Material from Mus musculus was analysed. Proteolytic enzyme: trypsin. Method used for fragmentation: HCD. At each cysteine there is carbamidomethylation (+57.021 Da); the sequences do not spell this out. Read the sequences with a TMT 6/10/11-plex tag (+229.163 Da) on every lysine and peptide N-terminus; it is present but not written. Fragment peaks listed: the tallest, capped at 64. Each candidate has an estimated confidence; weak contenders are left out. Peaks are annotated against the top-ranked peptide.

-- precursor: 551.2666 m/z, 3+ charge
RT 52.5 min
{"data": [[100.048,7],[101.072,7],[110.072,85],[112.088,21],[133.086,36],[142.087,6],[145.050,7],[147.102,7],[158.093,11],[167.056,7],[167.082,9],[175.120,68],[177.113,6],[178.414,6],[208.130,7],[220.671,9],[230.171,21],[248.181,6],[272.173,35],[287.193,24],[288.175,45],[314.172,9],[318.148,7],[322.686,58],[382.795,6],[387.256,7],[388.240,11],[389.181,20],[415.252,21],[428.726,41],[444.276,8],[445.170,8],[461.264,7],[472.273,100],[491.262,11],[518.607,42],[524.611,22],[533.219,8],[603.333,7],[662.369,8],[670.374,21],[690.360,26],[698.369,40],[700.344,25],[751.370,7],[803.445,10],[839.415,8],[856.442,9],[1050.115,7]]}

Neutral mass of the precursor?
By the relation M = (m/z − 1.00728) × 3, M is 1650.778 Da.

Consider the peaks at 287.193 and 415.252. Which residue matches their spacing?
With a residue mass of 128.059, glutamine (Q) matches the gap of 128.059.

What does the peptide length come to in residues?
It contains 12 residues.

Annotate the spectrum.
101.072  Q immonium
112.088  R-NH3 immonium
158.093  y(1)-NH3
175.120  y(1)
230.171  cleaved tag
287.193  b(1)
288.175  y(4)++
322.686  y(5)-H3PO4++
387.256  a(2)
415.252  b(2)
428.726  y(7)-H3PO4++
444.276  a(3)
461.264  y(3)-NH3
472.273  b(3)
518.607  precursor-H3PO4+++
670.374  a(5)
698.369  b(5)
856.442  y(7)-H3PO4

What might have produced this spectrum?
GQGPEPDS(ph)PFRR (0.99)

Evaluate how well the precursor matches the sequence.
Against the calculated m/z of 551.2646, the error is +3.7 ppm.